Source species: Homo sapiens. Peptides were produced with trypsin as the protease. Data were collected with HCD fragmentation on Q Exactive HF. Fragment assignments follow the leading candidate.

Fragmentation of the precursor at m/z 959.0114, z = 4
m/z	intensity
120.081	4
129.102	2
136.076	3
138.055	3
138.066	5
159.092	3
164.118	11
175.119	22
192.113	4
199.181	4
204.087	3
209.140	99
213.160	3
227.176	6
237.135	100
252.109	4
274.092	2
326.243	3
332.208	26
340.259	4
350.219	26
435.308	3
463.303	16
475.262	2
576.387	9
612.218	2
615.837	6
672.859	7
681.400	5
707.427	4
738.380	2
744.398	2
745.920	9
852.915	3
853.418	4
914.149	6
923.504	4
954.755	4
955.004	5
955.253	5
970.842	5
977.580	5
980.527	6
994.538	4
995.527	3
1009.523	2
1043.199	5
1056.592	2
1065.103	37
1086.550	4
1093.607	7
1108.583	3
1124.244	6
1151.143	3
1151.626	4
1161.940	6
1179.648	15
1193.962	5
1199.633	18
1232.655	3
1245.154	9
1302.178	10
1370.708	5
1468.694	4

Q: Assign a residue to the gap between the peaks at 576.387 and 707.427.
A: Delta = 131.040; match: methionine (M) (residue mass 131.040).

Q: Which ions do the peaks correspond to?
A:
136.076	Y immonium
159.092	y4+++
175.119	y1
199.181	internal II-CO
209.140	a2
213.160	internal VI
227.176	internal II
237.135	b2
252.109	internal HN
326.243	internal VII
332.208	b3-H2O
340.259	internal IIL
350.219	b3
435.308	a4
463.303	b4
475.262	y4
576.387	b5
615.837	b11++
672.859	b12++
681.400	y11++
707.427	b6
738.380	b13++
745.920	y12++
852.915	b16++
853.418	b16++ isotope
914.149	y24+++
923.504	b8
954.755	precursor-NH3++++
955.004	precursor-NH3++++ isotope
955.253	precursor-NH3++++ 2nd isotope
970.842	y26+++
977.580	y8
980.527	b9
1056.592	y18-NH3++
1065.103	y18++
1086.550	y29+++
1093.607	b10
1124.244	y30+++
1161.940	y31+++
1179.648	y21++
1199.633	y32+++
1232.655	y33+++
1245.154	y22++
1302.178	y23++
1370.708	y24++

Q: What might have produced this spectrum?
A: HVIILMTDGLHNMGGDPITVIDEIRDLLYIGKDR, probability 99%

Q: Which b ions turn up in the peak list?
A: b2, b3, b4, b5, b6, b8, b9, b10, b11, b12, b13 and b16.

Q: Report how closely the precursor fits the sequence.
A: Against the calculated m/z of 959.0077, the error is +3.9 ppm.

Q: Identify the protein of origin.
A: Complement factor B (CFB, P00751), residues 382 to 415.